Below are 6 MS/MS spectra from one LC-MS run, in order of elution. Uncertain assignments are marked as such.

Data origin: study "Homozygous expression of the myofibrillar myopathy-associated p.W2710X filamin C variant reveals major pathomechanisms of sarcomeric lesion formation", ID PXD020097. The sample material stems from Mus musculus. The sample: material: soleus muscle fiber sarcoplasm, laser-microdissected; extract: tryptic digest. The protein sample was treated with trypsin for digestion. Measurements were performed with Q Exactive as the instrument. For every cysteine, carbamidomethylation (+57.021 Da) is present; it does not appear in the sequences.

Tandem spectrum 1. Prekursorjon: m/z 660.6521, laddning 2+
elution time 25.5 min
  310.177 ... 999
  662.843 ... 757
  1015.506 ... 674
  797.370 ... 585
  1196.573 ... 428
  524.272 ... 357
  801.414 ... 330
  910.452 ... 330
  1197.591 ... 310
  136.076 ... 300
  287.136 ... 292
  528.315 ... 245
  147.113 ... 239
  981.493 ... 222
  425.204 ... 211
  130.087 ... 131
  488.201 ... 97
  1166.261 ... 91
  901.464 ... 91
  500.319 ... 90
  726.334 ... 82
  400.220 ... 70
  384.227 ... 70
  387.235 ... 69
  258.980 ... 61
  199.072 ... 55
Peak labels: -
Interpretation: no peptide assigned

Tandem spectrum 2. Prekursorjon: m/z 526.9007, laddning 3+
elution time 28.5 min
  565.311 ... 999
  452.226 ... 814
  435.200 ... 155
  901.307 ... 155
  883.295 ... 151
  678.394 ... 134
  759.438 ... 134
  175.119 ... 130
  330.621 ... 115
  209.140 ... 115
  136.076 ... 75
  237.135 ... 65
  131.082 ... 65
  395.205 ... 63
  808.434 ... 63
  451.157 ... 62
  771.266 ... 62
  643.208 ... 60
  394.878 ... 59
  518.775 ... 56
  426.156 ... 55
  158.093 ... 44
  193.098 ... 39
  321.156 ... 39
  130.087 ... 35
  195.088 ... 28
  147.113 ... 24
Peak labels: -
Interpretation: not identified

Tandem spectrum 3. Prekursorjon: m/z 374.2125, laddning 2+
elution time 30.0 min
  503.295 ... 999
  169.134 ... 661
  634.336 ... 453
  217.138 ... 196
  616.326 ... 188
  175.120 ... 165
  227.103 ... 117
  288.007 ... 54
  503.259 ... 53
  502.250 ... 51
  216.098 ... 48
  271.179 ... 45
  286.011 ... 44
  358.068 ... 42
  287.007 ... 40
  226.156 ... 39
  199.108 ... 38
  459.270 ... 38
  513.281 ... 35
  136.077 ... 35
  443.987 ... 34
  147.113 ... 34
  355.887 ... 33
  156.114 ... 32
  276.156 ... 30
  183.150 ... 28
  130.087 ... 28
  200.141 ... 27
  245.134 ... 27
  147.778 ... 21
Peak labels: -
Interpretation: no confident match

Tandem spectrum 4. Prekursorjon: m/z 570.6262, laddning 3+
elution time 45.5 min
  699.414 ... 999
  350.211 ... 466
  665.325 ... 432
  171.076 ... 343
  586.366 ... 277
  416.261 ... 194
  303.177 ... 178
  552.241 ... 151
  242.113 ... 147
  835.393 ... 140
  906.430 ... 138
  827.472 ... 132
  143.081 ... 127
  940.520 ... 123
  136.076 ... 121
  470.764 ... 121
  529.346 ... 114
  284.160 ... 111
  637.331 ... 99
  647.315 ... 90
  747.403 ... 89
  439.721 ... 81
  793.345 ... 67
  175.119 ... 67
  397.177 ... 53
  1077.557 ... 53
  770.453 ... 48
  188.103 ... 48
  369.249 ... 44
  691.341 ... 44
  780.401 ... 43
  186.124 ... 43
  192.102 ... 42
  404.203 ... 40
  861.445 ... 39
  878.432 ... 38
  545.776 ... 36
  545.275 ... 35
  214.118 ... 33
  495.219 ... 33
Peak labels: -
Interpretation: no confident match

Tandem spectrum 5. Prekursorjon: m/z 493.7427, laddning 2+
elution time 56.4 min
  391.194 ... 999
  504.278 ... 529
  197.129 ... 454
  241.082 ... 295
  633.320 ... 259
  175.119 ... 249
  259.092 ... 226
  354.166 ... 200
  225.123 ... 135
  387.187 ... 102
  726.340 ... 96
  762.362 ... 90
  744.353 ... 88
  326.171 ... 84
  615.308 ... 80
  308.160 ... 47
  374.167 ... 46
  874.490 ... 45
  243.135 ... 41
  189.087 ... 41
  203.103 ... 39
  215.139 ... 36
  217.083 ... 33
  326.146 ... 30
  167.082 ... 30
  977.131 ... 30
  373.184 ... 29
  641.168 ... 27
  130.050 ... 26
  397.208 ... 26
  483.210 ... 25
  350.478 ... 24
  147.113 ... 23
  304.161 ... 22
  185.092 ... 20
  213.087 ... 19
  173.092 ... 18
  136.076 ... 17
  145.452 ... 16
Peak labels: 175.119: y1; 213.087: a2; 241.082: b2; 308.160: y5-18(2+); 326.171: a3; 354.166: b3; 483.210: b4; 504.278: y4; 615.308: y5-18; 633.320: y5
Interpretation: (pyro)-QELEELSR - unlikely or (pyro)-QELELESR - unlikely
Two adjacent residues could be the other way round.

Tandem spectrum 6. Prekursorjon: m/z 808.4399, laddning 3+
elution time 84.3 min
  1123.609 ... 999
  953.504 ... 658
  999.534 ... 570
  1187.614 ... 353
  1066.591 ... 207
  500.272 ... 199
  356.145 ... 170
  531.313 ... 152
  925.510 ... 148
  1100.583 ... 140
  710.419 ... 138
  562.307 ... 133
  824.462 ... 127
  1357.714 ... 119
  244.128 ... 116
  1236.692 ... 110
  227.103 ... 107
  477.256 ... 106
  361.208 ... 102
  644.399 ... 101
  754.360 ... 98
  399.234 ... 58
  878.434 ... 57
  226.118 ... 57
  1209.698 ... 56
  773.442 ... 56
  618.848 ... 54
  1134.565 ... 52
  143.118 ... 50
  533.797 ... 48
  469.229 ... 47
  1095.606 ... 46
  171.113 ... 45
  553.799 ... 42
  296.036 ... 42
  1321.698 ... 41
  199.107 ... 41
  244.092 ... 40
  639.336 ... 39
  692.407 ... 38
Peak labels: -
Interpretation: unassigned